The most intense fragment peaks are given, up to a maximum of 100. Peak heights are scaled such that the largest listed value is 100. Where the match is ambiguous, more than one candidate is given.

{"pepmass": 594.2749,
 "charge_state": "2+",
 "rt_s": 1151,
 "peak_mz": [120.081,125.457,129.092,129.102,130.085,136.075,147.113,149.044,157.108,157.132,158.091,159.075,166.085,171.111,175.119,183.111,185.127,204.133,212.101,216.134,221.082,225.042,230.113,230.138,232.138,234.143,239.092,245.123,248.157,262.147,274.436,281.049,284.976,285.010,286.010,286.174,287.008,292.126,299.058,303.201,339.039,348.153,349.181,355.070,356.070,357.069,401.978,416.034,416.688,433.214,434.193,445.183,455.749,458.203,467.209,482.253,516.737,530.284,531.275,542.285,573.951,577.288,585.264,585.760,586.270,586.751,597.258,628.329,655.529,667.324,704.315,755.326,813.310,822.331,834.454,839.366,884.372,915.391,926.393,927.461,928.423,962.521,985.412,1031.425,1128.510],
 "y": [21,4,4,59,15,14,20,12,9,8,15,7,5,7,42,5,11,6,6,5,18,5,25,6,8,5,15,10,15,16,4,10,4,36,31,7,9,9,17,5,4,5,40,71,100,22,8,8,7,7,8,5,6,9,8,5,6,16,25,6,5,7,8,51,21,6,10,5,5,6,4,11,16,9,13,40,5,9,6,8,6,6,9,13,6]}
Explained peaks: y1 +R = 175.119 | y2 +S = 262.147 | y3 +S = 349.181 | y7 = 755.326 | y8 +E = 884.372 | y9 +F = 1031.425 | b3 +RFE = 433.214 | b5 +SF = 667.324 | b7 +GD = 839.366 | b8 +S = 926.393 | y1-H2O = 157.108 | y1-NH3 = 158.091 | y2-NH3 = 245.123 | b7-NH3 = 822.331 | precursor-H2O²⁺ = 585.264 | precursor-NH3²⁺ = 585.760 | SFG internal = 292.126 | Imm-F = 120.081
Sequence: RFESFGDSSR
Est. probability: 0.99
Precursor error: -1.2 ppm
Intensity explained: 27%
Backbone bonds with an ion: 7 of 9
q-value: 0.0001
Residues whose order the peaks leave open: S4-F5, G6-D7

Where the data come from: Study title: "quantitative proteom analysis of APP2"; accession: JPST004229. The material is from Arabidopsis thaliana. Digestion enzyme: trypsin. Fragmentation: HCD; instrument: Orbitrap Exploris 480.